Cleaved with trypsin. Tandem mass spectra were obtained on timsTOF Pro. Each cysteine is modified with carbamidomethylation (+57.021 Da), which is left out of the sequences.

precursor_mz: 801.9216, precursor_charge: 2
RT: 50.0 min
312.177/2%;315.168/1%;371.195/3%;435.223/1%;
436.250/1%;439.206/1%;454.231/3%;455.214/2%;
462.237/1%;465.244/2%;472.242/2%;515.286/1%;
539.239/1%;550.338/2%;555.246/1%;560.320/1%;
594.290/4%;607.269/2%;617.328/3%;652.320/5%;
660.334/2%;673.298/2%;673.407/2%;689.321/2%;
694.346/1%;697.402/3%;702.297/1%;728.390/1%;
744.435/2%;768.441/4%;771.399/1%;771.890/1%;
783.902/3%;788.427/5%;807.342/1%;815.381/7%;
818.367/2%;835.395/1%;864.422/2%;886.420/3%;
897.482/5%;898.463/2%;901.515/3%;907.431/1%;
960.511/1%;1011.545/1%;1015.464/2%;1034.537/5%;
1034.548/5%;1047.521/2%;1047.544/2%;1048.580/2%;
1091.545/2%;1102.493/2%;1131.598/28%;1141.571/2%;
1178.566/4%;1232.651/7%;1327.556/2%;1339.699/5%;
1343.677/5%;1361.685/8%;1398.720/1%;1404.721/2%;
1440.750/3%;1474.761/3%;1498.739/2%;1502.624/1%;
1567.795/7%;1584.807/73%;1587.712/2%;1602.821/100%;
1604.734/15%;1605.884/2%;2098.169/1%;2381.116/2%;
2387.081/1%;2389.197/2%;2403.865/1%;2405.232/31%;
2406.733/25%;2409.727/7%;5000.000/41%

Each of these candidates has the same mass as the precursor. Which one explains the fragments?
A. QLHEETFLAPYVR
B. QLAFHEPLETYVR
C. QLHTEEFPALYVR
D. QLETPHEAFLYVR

Best fit: D

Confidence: very strong, 99%
Ions assigned: y4 (550.338), y5 +F (697.402), y6 +A (768.441), y7 +E (897.482), y8 +H (1034.537), y9 +P (1131.598), y10 +T (1232.651), y11 +E (1361.685), y12 +L (1474.761), b3 +QLE (371.195), b4 +T (472.242), b7 +PHE (835.395), y11-H2O (1343.677), b4-H2O (454.231), b4-NH3 (455.214), b6-NH3 (689.321), b7-NH3 (818.367), p (1602.821)